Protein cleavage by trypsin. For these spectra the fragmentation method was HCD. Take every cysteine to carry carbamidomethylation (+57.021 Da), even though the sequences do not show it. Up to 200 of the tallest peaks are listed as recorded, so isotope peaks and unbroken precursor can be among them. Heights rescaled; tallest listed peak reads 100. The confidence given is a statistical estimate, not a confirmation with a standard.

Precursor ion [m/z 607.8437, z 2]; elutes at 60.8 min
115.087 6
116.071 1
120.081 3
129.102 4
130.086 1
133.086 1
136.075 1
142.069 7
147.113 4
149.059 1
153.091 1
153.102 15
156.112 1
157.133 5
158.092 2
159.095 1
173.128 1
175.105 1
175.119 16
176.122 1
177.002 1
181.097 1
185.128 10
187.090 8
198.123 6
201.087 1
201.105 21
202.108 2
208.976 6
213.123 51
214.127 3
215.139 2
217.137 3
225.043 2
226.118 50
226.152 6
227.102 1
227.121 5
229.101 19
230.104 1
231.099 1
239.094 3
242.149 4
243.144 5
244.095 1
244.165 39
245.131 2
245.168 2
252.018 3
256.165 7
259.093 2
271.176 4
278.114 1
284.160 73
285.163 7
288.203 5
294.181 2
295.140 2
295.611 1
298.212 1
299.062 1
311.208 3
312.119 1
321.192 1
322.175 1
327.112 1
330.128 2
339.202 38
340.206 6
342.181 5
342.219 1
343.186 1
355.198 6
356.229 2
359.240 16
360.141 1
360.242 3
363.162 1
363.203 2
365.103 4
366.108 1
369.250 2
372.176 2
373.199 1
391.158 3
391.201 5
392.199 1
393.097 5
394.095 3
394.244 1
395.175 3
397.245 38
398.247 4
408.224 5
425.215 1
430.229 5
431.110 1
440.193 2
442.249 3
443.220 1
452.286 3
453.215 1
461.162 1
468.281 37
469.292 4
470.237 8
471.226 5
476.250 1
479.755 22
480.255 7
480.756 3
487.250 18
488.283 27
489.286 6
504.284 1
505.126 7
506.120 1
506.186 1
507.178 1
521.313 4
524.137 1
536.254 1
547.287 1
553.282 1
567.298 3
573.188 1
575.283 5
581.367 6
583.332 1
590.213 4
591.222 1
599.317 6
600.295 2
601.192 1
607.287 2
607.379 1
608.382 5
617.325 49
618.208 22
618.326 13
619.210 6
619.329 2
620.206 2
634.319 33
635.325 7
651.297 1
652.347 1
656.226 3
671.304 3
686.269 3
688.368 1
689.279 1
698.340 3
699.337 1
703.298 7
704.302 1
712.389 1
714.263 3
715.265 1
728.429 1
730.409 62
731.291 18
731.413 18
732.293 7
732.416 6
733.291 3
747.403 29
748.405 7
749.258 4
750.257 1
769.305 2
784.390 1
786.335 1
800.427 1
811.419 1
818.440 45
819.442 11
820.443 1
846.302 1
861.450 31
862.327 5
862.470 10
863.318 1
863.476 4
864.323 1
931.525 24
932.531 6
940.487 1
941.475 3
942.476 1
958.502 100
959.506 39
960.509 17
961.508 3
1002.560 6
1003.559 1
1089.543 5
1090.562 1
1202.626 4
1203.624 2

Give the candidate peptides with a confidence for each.
[Acetyl]-GLALALFGGEPK [near certain]

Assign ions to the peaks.
imm(F)	120.08
y1-18	129.10
y1-17	130.09
y1	147.11
a2	185.13
b2	213.12
b2 iso1	214.13
int(GGE)	244.10
y2	244.17
y2 iso1	245.17
a3	256.17
b3	284.16
b3 iso1	285.16
int(LAL)	298.21
y3-18	355.20
a4	369.25
int(FGGE)	391.16
b4	397.25
b4 iso1	398.25
y4	430.23
b5	468.28
y5	487.25
b6	581.37
y6	634.32
y6 iso1	635.33
b7	728.43
y7	747.40
y7 iso1	748.41
y8-18	800.43
y8	818.44
y8 iso1	819.44
y8 iso2	820.44
y9	931.53
y9 iso1	932.53
y10	1002.56
y10 iso1	1003.56

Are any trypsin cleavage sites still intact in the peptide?
No missed sites.